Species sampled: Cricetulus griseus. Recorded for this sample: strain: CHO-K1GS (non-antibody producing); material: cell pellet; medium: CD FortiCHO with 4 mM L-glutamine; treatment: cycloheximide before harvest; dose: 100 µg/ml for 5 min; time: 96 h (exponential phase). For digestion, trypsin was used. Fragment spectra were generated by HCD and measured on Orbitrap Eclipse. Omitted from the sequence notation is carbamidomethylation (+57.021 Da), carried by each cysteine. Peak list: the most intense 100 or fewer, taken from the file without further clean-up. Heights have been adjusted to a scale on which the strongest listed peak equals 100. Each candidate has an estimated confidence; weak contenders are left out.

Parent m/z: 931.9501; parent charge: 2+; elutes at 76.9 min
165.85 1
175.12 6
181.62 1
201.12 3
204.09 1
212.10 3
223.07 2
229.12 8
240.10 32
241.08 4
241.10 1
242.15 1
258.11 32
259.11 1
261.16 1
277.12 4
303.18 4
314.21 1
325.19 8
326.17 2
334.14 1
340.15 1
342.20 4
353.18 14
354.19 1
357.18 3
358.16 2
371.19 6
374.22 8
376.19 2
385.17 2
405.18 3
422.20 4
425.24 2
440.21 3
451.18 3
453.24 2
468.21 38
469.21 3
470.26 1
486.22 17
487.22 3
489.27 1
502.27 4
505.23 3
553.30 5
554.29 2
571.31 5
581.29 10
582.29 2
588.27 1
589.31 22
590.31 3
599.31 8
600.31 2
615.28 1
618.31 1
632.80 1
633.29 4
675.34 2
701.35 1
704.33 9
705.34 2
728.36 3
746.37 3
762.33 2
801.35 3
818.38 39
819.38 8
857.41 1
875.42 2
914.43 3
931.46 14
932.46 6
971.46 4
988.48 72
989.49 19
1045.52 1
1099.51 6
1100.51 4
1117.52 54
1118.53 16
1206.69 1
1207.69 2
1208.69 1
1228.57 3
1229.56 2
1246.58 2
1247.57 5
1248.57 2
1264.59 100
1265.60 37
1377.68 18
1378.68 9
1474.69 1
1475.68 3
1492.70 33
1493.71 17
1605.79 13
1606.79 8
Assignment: EQIDIFEGINDSQAQR, very strong, 99%
Modified residues: none; Molecular formula: C78H123N23O30; Calculated mass: 1861.8806 Da; Precursor error: +2.7 ppm; Matched intensity: 89%; Cleavages seen: 13 of 15; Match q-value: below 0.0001; Order taken from the database: E1-Q2, G8-I9
Ions assigned: 175.12 -> y1+ | 201.12 -> int. ID-CO | 229.12 -> int. ID | 240.10 -> b2-H2O+ | 241.08 -> b2-NH3+ | 241.10 -> b2-H2O+ 13C | 242.15 -> int. QI | 258.11 -> b2+ | 259.11 -> b2+ 13C | 261.16 -> int. IF | 277.12 -> int. FE | 303.18 -> y2+ | 334.14 -> int. FEG | 342.20 -> int. IDI | 353.18 -> b3-H2O+ | 354.19 -> b3-H2O+ 13C | 357.18 -> int. QID | 371.19 -> b3+ | 374.22 -> y3+ | 376.19 -> int. DIF | 468.21 -> b4-H2O+ | 469.21 -> b4-H2O+ 13C | 470.26 -> int. QIDI | 486.22 -> b4+ | 487.22 -> b4+ 13C | 489.27 -> int. IDIF | 502.27 -> y4+ | 505.23 -> int. DIFE | 571.31 -> a5+ | 581.29 -> b5-H2O+ | 589.31 -> y5+ | 590.31 -> y5+ 13C | 599.31 -> b5+ | 600.31 -> b5+ 13C | 632.80 -> y11++ | 704.33 -> y6+ | 705.34 -> y6+ 13C | 728.36 -> b6-H2O+ | 746.37 -> b6+ | 801.35 -> y7-NH3+ | 818.38 -> y7+ | 819.38 -> y7+ 13C | 857.41 -> b7-H2O+ | 875.42 -> b7+ | 914.43 -> b8-H2O+ | 971.46 -> y9-NH3+ | 988.48 -> y9+ | 989.49 -> y9+ 13C | 1045.52 -> b9+ | 1099.51 -> y10-H2O+ | 1117.52 -> y10+ | 1118.53 -> y10+ 13C | 1246.58 -> y11-H2O+ | 1247.57 -> y11-NH3+ | 1248.57 -> y11-NH3+ 13C | 1264.59 -> y11+ | 1265.60 -> y11+ 13C | 1377.68 -> y12+ | 1378.68 -> y12+ 13C | 1474.69 -> y13-H2O+ | 1475.68 -> y13-NH3+ | 1492.70 -> y13+ | 1493.71 -> y13+ 13C | 1605.79 -> y14+ | 1606.79 -> y14+ 13C